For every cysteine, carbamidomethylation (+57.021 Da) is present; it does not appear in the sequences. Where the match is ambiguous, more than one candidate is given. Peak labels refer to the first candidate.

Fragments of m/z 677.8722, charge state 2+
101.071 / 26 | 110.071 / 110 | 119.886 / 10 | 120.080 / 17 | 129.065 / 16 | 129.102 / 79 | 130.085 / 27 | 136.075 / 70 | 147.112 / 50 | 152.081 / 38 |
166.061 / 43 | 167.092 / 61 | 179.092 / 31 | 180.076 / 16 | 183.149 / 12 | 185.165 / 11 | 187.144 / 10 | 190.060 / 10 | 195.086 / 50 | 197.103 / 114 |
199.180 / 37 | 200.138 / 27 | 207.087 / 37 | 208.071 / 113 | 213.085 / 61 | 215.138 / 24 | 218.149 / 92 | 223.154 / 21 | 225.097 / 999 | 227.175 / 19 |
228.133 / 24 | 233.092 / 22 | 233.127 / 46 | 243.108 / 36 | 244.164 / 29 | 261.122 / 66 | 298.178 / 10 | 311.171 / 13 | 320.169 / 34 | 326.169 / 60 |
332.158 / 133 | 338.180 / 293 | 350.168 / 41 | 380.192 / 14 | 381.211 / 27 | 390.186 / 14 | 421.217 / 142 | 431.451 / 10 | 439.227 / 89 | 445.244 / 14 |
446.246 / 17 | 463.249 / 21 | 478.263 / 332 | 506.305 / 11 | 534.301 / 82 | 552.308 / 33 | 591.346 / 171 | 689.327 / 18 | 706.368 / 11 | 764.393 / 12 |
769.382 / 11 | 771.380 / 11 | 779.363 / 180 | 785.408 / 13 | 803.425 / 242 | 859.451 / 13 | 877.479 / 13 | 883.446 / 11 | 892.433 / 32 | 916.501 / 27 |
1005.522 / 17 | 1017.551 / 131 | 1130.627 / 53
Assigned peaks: 147.11 (y1) | 218.15 (y2) | 381.21 (y3) | 478.26 (y4) | 591.35 (y5) | 706.37 (y6) | 803.43 (y7) | 916.50 (y8) | 1017.55 (y9) | 1130.63 (y10) | 225.10 (b2) | 338.18 (b3) | 439.23 (b4) | 552.31 (b5) | 764.39 (b7) | 877.48 (b8) | 129.10 (y1-H2O) | 130.09 (y1-NH3) | 200.14 (y2-H2O) | 785.41 (y7-H2O) | 207.09 (b2-H2O) | 320.17 (b3-H2O) | 421.22 (b4-H2O) | 534.30 (b5-H2O) | 859.45 (b8-H2O) | 197.10 (a2) | 187.14 (int. IT-CO) | 213.09 (int. PD) | 215.14 (int. IT) | 233.13 (int. PY-CO) | 261.12 (int. PY) | 326.17 (int. LPD) | 332.16 (int. PYA) | 445.24 (int. LPYA) | 110.07 (imm(H)) | 136.08 (imm(Y))
First choice: SHITLPDLPYAK
Probability: 99%
Runners-up: -
Theoretical neutral mass: 1353.7293 Da | Error: +0.4 ppm | Backbone bonds with an ion: 10 of 11 | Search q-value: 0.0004 | Precursor neutral mass: 1353.730 Da

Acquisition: Digestion enzyme: trypsin. The mass spectrometer used for acquisition was Q Exactive. Fragments with a clear isotope pattern were recalculated as singly charged ions.